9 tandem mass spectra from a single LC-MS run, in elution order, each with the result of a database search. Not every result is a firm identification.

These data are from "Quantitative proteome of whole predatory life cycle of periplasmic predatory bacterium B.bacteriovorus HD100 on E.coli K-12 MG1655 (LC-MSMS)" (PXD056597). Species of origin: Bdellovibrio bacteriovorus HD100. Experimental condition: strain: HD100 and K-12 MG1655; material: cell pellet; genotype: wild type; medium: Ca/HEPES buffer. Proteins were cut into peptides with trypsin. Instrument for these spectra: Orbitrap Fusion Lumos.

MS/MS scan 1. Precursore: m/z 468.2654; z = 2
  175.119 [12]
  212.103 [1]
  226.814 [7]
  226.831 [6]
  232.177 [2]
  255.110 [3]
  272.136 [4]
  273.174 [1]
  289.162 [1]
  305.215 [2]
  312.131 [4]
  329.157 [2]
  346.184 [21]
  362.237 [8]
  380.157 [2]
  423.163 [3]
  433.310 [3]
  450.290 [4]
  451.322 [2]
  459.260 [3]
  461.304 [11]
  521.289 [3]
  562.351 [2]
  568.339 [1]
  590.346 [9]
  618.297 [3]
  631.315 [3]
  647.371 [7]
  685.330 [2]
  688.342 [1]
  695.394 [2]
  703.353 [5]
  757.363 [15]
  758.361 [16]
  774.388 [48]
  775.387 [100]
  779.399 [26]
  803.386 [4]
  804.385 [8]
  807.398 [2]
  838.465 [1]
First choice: no confident match

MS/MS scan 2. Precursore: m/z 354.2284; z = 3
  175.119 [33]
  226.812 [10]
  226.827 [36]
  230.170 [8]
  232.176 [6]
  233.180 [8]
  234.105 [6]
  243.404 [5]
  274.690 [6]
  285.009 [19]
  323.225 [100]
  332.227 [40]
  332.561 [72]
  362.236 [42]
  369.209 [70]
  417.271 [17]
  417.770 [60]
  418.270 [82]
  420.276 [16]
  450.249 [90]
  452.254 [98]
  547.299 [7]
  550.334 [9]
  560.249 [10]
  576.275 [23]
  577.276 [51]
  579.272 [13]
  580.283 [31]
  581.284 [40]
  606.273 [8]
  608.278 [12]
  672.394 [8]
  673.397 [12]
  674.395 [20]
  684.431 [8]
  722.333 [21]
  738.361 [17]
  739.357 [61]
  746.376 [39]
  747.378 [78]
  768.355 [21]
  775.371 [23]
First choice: no confident match

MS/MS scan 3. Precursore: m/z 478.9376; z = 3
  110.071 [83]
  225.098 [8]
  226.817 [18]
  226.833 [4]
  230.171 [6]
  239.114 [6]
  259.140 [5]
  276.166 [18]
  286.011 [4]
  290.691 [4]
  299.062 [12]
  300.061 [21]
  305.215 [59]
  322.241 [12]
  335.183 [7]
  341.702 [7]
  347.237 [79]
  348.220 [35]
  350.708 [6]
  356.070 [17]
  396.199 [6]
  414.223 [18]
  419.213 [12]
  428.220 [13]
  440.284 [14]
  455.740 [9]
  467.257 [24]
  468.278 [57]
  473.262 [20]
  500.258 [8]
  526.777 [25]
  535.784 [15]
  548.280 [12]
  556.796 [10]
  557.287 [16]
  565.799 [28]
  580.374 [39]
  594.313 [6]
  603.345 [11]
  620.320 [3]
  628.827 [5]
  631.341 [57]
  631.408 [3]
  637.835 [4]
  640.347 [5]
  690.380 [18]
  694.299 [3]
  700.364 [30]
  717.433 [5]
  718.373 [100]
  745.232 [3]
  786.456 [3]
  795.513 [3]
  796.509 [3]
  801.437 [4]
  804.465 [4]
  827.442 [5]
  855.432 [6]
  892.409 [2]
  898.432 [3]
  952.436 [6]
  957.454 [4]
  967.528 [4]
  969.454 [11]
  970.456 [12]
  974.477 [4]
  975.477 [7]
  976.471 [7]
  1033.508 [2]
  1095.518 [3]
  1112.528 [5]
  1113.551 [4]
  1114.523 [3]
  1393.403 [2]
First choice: unknown

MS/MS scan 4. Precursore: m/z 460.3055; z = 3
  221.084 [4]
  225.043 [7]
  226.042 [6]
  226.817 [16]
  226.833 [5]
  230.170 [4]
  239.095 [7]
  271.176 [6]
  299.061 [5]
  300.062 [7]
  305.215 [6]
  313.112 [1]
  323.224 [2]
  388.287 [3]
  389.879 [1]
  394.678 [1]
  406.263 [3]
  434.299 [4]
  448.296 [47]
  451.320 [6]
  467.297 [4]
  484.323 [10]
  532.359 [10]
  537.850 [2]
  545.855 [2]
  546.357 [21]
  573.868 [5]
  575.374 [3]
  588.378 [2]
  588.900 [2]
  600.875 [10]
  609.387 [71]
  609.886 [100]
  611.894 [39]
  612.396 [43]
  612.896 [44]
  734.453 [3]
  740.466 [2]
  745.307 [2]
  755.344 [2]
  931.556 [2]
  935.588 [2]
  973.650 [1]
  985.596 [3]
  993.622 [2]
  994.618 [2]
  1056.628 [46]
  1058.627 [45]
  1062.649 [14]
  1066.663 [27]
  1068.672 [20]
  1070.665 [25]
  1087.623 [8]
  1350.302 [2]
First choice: no reliable match

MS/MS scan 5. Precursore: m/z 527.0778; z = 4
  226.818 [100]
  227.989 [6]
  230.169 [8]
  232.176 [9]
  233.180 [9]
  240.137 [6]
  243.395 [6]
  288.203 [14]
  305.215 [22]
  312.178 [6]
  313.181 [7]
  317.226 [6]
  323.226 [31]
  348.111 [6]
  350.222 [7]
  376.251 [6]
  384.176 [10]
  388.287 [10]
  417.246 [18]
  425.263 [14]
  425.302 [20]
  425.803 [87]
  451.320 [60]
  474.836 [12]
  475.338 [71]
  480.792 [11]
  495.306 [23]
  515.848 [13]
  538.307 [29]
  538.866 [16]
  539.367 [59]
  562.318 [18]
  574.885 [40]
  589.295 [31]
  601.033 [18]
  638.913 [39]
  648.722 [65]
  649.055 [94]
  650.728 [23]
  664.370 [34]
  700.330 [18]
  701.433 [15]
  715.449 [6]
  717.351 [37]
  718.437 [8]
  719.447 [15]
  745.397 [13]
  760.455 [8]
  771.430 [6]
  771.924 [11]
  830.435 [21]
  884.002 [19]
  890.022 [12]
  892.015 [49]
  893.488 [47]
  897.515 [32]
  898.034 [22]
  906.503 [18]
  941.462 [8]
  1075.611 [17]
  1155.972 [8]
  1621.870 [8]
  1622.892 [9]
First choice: unassigned

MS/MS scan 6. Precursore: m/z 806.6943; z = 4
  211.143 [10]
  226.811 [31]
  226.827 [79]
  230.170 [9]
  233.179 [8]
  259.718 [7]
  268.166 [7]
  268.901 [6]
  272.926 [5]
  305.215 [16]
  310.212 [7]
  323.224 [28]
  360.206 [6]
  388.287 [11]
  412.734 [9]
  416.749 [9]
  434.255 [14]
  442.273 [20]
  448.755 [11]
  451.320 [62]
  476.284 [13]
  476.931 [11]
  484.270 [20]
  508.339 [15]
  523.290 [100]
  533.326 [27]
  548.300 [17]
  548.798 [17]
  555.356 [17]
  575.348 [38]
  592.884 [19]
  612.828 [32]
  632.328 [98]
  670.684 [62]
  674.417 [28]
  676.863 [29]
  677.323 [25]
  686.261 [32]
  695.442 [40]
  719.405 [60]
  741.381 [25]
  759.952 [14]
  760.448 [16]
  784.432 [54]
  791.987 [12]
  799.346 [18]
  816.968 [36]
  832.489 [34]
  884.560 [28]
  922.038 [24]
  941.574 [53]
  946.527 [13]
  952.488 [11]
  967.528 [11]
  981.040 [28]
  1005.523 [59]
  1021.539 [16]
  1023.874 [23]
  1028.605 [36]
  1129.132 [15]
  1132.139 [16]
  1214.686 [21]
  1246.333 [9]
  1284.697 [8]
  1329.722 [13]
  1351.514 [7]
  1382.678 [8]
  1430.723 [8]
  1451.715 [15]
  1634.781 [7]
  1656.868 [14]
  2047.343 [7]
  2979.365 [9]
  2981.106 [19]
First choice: no confident match

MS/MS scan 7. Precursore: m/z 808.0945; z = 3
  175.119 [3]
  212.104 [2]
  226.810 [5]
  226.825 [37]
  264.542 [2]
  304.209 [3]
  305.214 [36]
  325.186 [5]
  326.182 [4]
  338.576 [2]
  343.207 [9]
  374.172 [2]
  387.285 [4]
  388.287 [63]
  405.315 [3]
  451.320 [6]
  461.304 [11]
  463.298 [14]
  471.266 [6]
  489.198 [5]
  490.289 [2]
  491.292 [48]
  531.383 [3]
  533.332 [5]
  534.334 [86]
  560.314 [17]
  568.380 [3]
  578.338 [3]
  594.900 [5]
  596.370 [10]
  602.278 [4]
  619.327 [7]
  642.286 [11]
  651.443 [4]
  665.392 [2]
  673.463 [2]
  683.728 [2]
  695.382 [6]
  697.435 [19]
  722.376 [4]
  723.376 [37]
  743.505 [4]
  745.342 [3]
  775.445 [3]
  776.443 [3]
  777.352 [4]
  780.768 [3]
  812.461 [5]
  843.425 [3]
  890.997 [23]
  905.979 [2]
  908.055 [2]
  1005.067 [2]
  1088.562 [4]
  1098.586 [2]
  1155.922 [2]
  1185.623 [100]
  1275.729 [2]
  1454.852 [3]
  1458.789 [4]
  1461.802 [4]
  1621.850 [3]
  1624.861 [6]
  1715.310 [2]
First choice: no confident match

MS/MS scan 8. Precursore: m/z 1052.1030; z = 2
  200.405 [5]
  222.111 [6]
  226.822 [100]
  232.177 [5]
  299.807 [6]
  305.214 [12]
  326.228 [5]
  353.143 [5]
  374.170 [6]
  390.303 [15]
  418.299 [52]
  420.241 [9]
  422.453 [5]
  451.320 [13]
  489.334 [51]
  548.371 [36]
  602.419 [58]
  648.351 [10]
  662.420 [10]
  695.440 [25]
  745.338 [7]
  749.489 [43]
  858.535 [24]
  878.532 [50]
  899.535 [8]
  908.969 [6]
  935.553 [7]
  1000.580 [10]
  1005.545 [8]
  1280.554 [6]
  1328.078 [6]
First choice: unknown

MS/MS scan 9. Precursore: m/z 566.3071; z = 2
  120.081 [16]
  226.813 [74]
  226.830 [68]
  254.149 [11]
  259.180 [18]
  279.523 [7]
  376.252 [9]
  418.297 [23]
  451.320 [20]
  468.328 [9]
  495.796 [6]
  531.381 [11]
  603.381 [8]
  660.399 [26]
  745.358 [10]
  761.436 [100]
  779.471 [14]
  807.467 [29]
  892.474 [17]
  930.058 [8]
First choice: unidentified